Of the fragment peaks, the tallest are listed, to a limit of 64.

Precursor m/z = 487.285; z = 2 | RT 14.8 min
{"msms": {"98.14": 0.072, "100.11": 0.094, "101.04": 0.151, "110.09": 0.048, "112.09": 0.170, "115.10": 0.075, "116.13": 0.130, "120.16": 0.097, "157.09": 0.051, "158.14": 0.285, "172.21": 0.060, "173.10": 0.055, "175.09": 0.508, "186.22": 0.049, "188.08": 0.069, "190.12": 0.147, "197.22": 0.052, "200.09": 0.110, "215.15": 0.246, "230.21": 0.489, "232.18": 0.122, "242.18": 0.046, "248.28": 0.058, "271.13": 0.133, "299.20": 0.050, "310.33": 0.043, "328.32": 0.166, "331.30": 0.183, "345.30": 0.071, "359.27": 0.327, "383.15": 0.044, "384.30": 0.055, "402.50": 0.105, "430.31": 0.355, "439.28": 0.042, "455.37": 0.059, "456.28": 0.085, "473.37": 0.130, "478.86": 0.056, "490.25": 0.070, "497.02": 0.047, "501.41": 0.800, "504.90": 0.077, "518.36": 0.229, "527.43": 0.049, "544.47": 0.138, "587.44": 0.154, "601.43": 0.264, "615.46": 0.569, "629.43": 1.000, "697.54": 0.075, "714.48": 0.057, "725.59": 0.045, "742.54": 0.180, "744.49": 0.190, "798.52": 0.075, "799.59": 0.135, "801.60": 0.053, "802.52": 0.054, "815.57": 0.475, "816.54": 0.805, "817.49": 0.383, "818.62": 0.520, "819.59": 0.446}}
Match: (tmt)-EAAQLGR, firm
PTMs: a TMT 6/10/11-plex tag on the N-terminus
Matched intensity: 48%
Bond coverage: 6 of 6
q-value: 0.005
Precursor neutral mass: 972.555 Da
Peak annotations: {"y1+": 175.09, "y2+": 232.18, "y3+": 345.30, "y5+": 544.47, "y6+": 615.46, "b1+": 359.27, "b2+": 430.31, "b3+": 501.41, "b4+": 629.43, "b5+": 742.54, "b6+": 799.59, "y1-NH3+": 158.14, "y2-NH3+": 215.15, "y3-NH3+": 328.32, "y4-H2O+": 455.37, "y4-NH3+": 456.28, "y5-NH3+": 527.43, "b5-NH3+": 725.59, "a1+": 331.30, "a4+": 601.43, "a5+": 714.48, "y4+ or a3+": 473.37}

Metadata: In terms of species, the sample is from Homo sapiens. Protease: trypsin. Mass spectrometer Orbitrap Fusion, fragmentation HCD. Fragment masses are of low resolution, good to about 0.5 m/z.